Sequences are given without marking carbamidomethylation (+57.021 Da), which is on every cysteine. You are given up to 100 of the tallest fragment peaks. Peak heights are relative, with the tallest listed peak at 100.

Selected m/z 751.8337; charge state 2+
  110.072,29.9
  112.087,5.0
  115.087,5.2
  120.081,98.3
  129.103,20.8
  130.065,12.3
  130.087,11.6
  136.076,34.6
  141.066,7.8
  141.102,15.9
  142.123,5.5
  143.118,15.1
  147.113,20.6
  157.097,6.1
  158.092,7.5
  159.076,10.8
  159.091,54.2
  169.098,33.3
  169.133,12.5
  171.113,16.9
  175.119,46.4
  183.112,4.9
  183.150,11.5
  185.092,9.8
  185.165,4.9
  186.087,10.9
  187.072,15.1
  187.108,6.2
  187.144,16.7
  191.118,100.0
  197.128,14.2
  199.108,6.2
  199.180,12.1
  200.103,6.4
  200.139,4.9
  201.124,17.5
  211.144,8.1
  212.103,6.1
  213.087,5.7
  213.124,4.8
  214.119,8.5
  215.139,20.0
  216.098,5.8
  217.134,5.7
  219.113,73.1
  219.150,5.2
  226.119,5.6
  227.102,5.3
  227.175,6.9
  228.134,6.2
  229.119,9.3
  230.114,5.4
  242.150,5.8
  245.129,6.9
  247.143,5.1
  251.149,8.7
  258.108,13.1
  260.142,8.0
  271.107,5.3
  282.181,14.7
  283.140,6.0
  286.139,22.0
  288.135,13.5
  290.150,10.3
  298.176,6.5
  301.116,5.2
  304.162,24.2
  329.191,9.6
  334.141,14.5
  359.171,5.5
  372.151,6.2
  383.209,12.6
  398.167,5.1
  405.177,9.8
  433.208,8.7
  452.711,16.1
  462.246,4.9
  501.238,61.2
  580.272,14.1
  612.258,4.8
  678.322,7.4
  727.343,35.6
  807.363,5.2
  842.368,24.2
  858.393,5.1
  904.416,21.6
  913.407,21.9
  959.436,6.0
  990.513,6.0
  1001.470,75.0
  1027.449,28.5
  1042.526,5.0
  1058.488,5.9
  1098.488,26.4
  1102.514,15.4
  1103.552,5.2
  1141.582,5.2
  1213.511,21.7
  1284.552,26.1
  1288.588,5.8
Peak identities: 175.119 is y1 +R; 304.162 is y2 +E; 433.208 is y3 +E; 580.272 is y4 +F; 727.343 is y5 +F; 842.368 is y6 +D; 913.407 is y7 +A; 1027.449 is y8 +N; 1098.488 is y9 +A; 1213.511 is y10 +D; 1284.552 is y11 +A; 219.113 is b2 +AF; 290.150 is b3 +A; 405.177 is b4 +D; 158.092 is y1-17; 191.118 is a2; 258.108 is int(ADA); 301.116 is int(DAN); 334.141 is int(FAD); 372.151 is int(ADAN); 112.087 is immonium R-17; 120.081 is immonium F
Possible sequences:
- AFADANADFFEER (secure, 99%)
Modified residues: none
Precursor mass error: +3.6 ppm
Bond coverage: 11 of 12
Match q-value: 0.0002
From protein: BRO1 domain-containing protein (ego-2, H8ESG1)
Organism: Caenorhabditis elegans
Residues whose order the peaks leave open: A1-F2

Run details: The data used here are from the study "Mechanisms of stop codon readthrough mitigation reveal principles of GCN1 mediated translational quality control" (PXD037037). Species listed for the study: Caenorhabditis elegans and Homo sapiens. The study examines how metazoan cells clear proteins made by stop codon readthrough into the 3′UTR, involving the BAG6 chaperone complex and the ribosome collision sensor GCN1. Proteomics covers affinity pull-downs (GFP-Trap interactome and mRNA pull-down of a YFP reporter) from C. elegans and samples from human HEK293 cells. The proteins underwent trypsin digestion. MS instrument: Q Exactive HF | fragmentation: HCD.